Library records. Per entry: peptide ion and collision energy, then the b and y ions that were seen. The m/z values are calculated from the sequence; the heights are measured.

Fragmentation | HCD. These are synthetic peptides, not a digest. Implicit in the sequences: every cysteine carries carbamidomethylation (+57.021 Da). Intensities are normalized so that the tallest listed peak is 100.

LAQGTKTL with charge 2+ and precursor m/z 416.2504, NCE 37
(132.10,44) (y1)
(185.13,100) (b2)
(233.15,33) (y2)
(313.19,6) (b3)
(324.19,5) (y6^2+)
(361.24,67) (y3)
(370.21,20) (b4)
(462.29,7) (y4)
(471.26,13) (b5)
(519.31,49) (y5)
(647.37,5) (y6)
(700.40,8) (b7)
(718.41,25) (y7)

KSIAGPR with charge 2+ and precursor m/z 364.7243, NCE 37
(175.12,13) (y1)
(216.13,4) (b2)
(272.17,5) (y2)
(329.19,14) (y3)
(400.23,44) (y4)
(513.31,37) (y5)
(600.35,100) (y6)

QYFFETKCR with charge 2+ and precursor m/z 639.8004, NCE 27
(175.12,7) (y1)
(292.13,36) (b2)
(335.15,14) (y2)
(420.71,21) (y6^2+)
(439.20,21) (b3)
(463.24,14) (y3)
(494.24,36) (y7^2+)
(564.29,50) (y4)
(575.77,21) (y8^2+)
(693.33,57) (y5)
(840.40,71) (y6)
(987.47,100) (y7)

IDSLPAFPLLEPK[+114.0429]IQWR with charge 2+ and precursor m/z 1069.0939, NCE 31
(175.12,2) (y1)
(229.12,8) (b2)
(316.15,32) (b3)
(361.20,3) (y2)
(489.26,6) (y3)
(592.33,1) (y8^2+)
(597.32,4) (b6)
(602.34,3) (y4)
(697.40,24) (y10^2+)
(744.39,8) (b7)
(768.43,7) (b13^2+)
(770.94,13) (y11^2+)
(854.98,36) (y13^2+)
(911.52,3) (y14^2+)
(941.53,54) (y6)
(954.53,2) (b9)
(1070.57,28) (y7)
(1183.66,13) (y8)
(1296.74,6) (y9)
(1393.80,100) (y10)
(1540.86,11) (y11)
(1611.90,5) (y12)
(1708.95,18) (y13)

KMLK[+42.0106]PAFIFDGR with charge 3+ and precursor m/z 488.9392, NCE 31
(175.12,4) (y1)
(232.14,66) (y2)
(247.62,4) (y4^2+)
(272.17,14) (b4^2+)
(304.16,3) (y5^2+)
(320.70,15) (b5^2+)
(347.17,22) (y3)
(356.21,7) (b6^2+)
(373.23,3) (b3)
(429.75,1) (b7^2+)
(461.74,2) (y8^2+)
(494.24,100) (y4)
(543.33,66) (b4)
(607.32,60) (y5)
(640.39,1) (b5)
(711.42,45) (b6)
(754.39,37) (y6)
(825.43,7) (y7)
(858.49,39) (b7)
(922.48,5) (y8)
(971.57,5) (b8)

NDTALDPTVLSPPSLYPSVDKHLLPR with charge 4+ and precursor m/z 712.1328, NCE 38
(175.12,12) (y1)
(230.08,34) (b2)
(272.17,27) (y2)
(318.20,18) (y5^2+)
(331.12,14) (b3)
(382.25,8) (y6^2+)
(385.26,18) (y3)
(402.16,13) (b4)
(439.76,3) (y7^2+)
(498.34,20) (y4)
(515.25,14) (b5)
(532.81,6) (y9^2+)
(541.31,5) (y14^3+)
(573.66,14) (y15^3+)
(581.34,40) (y10^2+)
(630.27,17) (b6)
(635.40,34) (y5)
(662.87,17) (y11^2+)
(719.41,5) (y12^2+)
(762.93,6) (y13^2+)
(763.49,47) (y6)
(828.37,11) (b8)
(859.98,55) (y15^2+)
(878.52,14) (y7)
(903.50,4) (y16^2+)
(927.44,10) (b9)
(977.59,5) (y8)
(1040.53,2) (b10)
(1064.62,11) (y9)
(1161.67,100) (y10)
(1324.74,19) (y11)
(1437.82,3) (y12)
(1524.85,6) (y13)
(1621.91,10) (y14)
(1718.96,2) (y15)

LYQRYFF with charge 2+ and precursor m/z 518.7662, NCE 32
(166.09,18) (y1)
(277.15,6) (b2)
(281.16,2) (b4^2+)
(313.15,7) (y2)
(362.69,2) (b5^2+)
(561.31,14) (b4)
(632.32,13) (y4)
(724.38,11) (b5)
(760.38,100) (y5)
(871.45,11) (b6)
(923.44,62) (y6)

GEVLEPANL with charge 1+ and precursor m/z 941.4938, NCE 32
(187.07,13) (b2)
(246.14,31) (y2)
(286.14,36) (b3)
(317.18,8) (y3)
(399.22,10) (b4)
(414.23,100) (y4)
(528.27,5) (b5)
(543.28,3) (y5)
(696.36,2) (b7)
(810.40,1) (b8)

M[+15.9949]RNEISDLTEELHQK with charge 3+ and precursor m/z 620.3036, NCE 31
(147.11,7) (y1)
(274.12,7) (b4^2+)
(275.17,16) (y2)
(304.14,2) (b2)
(330.66,10) (b5^2+)
(374.18,9) (b6^2+)
(392.20,5) (y6^2+)
(412.23,28) (y3)
(418.19,4) (b3)
(431.69,28) (b7^2+)
(442.73,19) (y7^2+)
(488.23,2) (b8^2+)
(499.27,8) (y8^2+)
(525.31,21) (y4)
(538.76,14) (b9^2+)
(547.23,60) (b4)
(556.78,2) (y9^2+)
(600.30,3) (y10^2+)
(603.28,3) (b10^2+)
(654.36,29) (y5)
(660.31,30) (b5)
(667.80,3) (b11^2+)
(721.36,2) (y12^2+)
(747.35,13) (b6)
(783.40,48) (y6)
(792.87,3) (b13^2+)
(856.90,2) (b14^2+)
(862.37,100) (b7)
(884.45,71) (y7)
(975.46,23) (b8)
(997.53,11) (y8)
(1076.50,4) (b9)
(1112.56,9) (y9)
(1199.59,13) (y10)
(1205.55,3) (b10)
(1334.59,4) (b11)
(1447.67,3) (b12)

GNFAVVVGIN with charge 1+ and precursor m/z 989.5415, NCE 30
(133.06,12) (y1)
(172.07,5) (b2)
(246.14,10) (y2)
(303.17,9) (y3)
(319.14,41) (b3)
(390.18,77) (b4)
(402.23,13) (y4)
(489.25,100) (b5)
(501.30,8) (y5)
(588.31,53) (b6)
(687.38,15) (b7)
(744.40,15) (b8)
(857.49,5) (b9)

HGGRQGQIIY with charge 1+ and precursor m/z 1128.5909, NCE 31
(195.09,17) (b2)
(408.21,100) (b4)
(536.27,30) (b5)
(593.29,39) (b6)
(721.35,24) (b7)
(834.43,37) (b8)
(877.49,8) (y7)
(934.51,29) (y8)
(947.52,100) (b9)
(991.53,24) (y9)

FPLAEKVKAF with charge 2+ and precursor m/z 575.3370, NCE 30
(166.09,21) (y1)
(237.12,14) (y2)
(245.13,22) (b2)
(358.21,8) (b3)
(365.22,9) (y3)
(396.73,1) (y7^2+)
(429.25,7) (b4)
(453.28,9) (y8^2+)
(457.28,8) (b8^2+)
(464.29,3) (y4)
(492.80,25) (b9^2+)
(501.80,100) (y9^2+)
(558.29,5) (b5)
(592.38,7) (y5)
(686.39,3) (b6)
(721.42,8) (y6)
(785.46,7) (b7)
(792.46,24) (y7)
(905.55,23) (y8)
(913.55,4) (b8)
(984.59,2) (b9)
(1002.60,5) (y9)